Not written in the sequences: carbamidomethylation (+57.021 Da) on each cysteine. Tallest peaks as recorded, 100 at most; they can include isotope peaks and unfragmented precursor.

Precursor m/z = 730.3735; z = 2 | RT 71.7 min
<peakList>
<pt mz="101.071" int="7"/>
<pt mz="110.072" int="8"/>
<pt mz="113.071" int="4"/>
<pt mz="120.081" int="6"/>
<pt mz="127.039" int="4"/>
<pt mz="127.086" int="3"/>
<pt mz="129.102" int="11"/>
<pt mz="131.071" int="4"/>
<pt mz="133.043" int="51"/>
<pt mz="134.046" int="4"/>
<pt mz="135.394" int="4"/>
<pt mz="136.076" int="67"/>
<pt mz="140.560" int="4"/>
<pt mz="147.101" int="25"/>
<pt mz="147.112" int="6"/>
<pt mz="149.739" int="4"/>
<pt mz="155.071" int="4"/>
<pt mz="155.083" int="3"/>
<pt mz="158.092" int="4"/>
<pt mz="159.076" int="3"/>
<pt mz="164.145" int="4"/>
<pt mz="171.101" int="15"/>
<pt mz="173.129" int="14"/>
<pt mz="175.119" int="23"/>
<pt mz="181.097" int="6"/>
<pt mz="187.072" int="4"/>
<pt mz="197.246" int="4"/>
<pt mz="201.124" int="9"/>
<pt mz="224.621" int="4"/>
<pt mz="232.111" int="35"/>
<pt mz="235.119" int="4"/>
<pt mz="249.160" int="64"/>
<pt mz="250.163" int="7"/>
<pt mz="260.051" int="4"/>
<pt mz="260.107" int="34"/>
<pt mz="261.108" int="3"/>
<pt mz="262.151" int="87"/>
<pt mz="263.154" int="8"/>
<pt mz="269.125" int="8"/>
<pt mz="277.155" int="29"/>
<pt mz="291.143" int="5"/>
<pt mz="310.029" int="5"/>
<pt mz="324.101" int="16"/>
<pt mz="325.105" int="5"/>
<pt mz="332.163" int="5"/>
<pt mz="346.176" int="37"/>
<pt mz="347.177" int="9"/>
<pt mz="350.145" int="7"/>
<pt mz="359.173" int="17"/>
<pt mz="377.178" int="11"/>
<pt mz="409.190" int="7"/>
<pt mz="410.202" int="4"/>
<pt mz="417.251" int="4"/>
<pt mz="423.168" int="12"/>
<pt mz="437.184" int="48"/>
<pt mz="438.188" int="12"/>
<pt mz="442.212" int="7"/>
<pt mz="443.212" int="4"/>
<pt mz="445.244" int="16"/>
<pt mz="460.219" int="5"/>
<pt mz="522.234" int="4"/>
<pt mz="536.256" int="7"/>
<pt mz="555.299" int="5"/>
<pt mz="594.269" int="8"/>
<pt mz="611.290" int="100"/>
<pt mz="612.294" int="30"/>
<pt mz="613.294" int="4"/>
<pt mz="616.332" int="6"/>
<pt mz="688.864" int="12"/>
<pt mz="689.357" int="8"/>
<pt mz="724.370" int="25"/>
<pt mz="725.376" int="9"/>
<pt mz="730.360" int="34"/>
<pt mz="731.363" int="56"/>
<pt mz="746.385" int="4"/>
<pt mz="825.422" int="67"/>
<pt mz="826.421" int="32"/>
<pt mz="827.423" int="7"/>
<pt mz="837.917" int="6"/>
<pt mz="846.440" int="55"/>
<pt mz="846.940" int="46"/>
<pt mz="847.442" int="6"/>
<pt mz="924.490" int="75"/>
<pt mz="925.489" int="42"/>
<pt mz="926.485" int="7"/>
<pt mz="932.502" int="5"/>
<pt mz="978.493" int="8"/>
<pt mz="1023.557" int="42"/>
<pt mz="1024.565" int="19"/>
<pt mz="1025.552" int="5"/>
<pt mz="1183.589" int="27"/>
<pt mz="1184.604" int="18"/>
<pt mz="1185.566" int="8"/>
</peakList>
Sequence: LYCVVTLPHDSR
Estimated confidence: secure, 99%
Calculated monoisotopic mass: 1458.7289 Da
Precursor error: +2.4 ppm
Bond coverage: 9 of 11
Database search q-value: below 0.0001
Protein match: Cilia- and flagella-associated protein 61 (CFAP61, A8IF44)
Organism: Chlamydomonas reinhardtii
Observed mass: 1458.732 Da
Peak identities: 175.119 = y1, 262.151 = y2, 377.178 = y3, 611.290 = y5, 724.370 = y6, 825.422 = y7, 924.490 = y8, 1023.557 = y9, 1183.589 = y10, 277.155 = b2, 437.184 = b3, 536.256 = b4, 158.092 = y1-NH3, 594.269 = y5-NH3, 249.160 = a2, 409.190 = a3, 173.129 = int. VT-CO, 201.124 = int. VT, 232.111 = int. CV-CO, 235.119 = int. PH, 260.107 = int. CV, 324.101 = int. YC, 350.145 = int. PHD, 359.173 = int. CVV, 423.168 = int. YCV, 460.219 = int. CVVT, 110.072 = immonium H, 133.043 = immonium C(cam), 136.076 = immonium Y, 134.046 = immonium C(cam) isotope, 250.163 = a2 isotope, 261.108 = int. CV isotope, 263.154 = y2 isotope, 325.105 = int. YC isotope, 438.188 = b3 isotope, 612.294 = y5 isotope, 613.294 = y5 2nd isotope, 725.376 = y6 isotope, 826.421 = y7 isotope, 827.423 = y7 2nd isotope, 925.489 = y8 isotope, 926.485 = y8 2nd isotope, 1024.565 = y9 isotope

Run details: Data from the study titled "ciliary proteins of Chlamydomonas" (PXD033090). Organism: Chlamydomonas reinhardtii. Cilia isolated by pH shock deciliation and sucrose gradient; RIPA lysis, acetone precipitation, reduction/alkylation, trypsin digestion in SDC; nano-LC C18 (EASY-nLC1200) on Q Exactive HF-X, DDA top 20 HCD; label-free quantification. Enzyme: trypsin. The technique used to fragment the peptides was HCD.